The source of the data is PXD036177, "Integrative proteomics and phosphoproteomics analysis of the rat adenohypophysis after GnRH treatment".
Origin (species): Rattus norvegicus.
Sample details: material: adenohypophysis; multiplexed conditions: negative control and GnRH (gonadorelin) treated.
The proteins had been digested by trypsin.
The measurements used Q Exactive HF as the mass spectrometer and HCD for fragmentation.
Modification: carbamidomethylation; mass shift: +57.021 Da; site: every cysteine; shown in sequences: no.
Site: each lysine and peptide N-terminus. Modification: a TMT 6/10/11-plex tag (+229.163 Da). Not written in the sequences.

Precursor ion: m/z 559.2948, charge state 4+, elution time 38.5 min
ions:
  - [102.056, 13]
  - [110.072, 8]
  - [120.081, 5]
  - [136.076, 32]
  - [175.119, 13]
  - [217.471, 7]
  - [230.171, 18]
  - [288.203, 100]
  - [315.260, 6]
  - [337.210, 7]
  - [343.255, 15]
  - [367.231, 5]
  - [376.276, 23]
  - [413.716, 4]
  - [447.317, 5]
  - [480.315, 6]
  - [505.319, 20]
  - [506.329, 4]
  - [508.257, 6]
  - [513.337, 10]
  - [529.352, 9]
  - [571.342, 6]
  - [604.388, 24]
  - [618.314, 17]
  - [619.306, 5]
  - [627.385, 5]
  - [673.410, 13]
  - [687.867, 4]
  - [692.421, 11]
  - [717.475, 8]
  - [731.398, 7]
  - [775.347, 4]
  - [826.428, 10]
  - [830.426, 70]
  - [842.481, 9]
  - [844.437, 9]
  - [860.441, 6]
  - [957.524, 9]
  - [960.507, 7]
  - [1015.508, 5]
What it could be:
1) CIDLEPDNATTYVHK - 90%
Molecular formula: C92[13C]8H158N22[15N]2O31S
Theoretical neutral mass: 2233.1455 Da
Fragment ions: 102.056 imm(E) | 110.072 imm(H) | 136.076 imm(Y) | 230.171 intact tag | 376.276 y1 | 513.337 y2 | 618.314 b3 | 687.867 y10 2+ | 731.398 b4 | 860.441 b5
Probable co-eluting peptide: NAGVEGSLIVEK (3+, m/z 558.67): 505.319 y2 | 571.342 b4 | 604.388 y3 | 717.475 y4 | 844.437 b7 | 957.524 b8